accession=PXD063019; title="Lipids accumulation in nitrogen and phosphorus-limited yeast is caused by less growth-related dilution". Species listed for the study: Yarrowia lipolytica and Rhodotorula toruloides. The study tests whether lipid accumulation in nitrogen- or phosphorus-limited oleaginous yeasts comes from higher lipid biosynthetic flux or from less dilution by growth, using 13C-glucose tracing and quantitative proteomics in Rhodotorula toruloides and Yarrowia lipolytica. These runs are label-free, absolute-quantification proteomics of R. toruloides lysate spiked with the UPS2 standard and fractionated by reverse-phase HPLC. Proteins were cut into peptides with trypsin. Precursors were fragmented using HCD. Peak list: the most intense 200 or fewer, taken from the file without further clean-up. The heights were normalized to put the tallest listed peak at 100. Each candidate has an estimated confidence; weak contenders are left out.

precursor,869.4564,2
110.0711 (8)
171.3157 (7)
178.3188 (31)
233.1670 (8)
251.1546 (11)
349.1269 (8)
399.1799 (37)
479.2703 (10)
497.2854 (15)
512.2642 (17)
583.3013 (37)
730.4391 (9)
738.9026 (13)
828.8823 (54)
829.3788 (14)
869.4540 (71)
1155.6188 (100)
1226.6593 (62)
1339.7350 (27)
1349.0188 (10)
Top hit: FNHLAPVEYVAPPAGR, probable, 90%
Calculated monoisotopic mass: 1736.8998 Da | Cleavages seen: 5 of 15 | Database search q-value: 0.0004 | Observed mass: 1736.898 Da | Stretches of unproven order: F1-N2, P6-A11, P12-R16
What each peak is:
110.0711  immonium H
399.1799  b3
497.2854  y5
512.2642  b4
583.3013  b5
738.9026  y14²⁺
1155.6188  y11
1226.6593  y12
1339.7350  y13